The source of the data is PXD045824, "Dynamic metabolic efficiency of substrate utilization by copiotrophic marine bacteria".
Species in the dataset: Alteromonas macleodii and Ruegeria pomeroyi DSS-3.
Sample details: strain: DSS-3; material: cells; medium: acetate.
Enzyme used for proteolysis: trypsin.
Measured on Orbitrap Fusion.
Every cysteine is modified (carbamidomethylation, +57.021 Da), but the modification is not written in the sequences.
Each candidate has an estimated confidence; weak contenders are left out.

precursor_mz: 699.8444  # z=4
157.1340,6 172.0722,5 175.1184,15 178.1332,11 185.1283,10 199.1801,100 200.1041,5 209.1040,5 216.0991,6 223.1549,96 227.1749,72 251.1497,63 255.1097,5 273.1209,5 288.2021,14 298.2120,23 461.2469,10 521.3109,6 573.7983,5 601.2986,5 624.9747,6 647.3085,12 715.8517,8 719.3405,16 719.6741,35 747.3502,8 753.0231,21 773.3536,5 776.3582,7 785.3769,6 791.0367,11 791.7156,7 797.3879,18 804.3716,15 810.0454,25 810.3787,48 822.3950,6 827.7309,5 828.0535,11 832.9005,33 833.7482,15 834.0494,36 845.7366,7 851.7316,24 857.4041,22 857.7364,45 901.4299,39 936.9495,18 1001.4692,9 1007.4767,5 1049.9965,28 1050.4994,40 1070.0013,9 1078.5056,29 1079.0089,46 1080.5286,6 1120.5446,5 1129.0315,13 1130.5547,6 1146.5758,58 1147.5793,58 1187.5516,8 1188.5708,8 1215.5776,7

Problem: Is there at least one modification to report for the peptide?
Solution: None to report.

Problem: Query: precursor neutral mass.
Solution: Using (m/z − 1.00728) × 4, the mass is 2795.348 Da.

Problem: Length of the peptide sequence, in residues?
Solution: Residue count: 27.

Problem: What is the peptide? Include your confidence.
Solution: LLAAGNTGPEAHAYSRPSQVEGEATNR
P(correct): 0.99

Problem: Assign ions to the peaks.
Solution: LA-CO internal (157.1340), GN internal (172.0722), y1 (175.1184), LA internal (185.1283), a2 (199.1801), AAG internal (200.1041), AH internal (209.1040), NT internal (216.0991), b2 (227.1749), GNT-H2O internal (255.1097), GNT internal (273.1209), b3 (298.2120), y4 (461.2469), y17+++ (624.9747), y6 (647.3085), y13++ (715.8517), y20+++ (719.3405), y20+++ iso1 (719.6741), y21+++ (753.0231), y7 (776.3582), y22+++ (791.0367), y14++ (797.3879), y23+++ (810.0454), y23+++ iso1 (810.3787), y15++ (832.9005), y25+++ (857.4041), y25+++ iso1 (857.7364), y16++ (901.4299), y17++ (936.9495), y18++ (1001.4692), y19++ (1049.9965), y19++ iso1 (1050.4994), y20-NH3++ (1070.0013), y20++ (1078.5056), y20++ iso1 (1079.0089), y21++ (1129.0315)

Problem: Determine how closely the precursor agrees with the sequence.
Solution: The computed m/z is 699.8469; the error is therefore -3.6 ppm.